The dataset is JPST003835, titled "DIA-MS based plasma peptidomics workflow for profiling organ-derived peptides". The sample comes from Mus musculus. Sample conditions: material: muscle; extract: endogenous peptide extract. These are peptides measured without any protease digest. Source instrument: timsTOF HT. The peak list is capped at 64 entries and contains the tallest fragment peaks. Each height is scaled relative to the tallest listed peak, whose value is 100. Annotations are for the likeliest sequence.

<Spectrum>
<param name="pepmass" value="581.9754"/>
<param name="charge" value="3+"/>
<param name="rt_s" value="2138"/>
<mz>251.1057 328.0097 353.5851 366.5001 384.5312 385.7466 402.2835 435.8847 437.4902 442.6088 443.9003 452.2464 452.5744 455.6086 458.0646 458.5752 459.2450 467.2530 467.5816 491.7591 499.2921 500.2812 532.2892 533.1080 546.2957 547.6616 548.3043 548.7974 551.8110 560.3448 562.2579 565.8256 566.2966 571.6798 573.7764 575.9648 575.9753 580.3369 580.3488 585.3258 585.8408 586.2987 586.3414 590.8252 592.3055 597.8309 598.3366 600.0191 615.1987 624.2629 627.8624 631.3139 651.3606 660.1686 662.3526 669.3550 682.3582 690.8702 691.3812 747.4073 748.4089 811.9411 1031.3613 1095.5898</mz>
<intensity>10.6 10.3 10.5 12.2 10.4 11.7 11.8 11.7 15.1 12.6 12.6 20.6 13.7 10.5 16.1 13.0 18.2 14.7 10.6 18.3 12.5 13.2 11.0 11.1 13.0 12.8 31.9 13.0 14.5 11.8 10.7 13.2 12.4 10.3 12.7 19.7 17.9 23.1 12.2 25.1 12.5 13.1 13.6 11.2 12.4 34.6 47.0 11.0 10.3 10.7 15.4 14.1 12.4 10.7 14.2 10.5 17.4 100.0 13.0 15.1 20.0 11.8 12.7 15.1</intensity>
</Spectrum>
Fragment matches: y2 (251.1057); b9^2+ (491.7591); b10^2+ (548.3043); parent-H2O^3+ (575.9753); b11^2+ (597.8309); b11^2+ iso1 (598.3366); y6-H2O (631.3139); b12^2+ (662.3526); b13-NH3^2+ (682.3582); b13^2+ (690.8702); b14^2+ (747.4073); b10 (1095.5898)
Leading candidate: AKVIHDNFGIVEGLMT (prob. 0.90)
Chemical formula: C78H126N20O23S
Theoretical neutral mass: 1742.9025 Da
Share of listed intensity explained: 33%
Backbone bonds with an ion: 6 of 15
Residues whose order the peaks leave open: A1-G9, M15-T16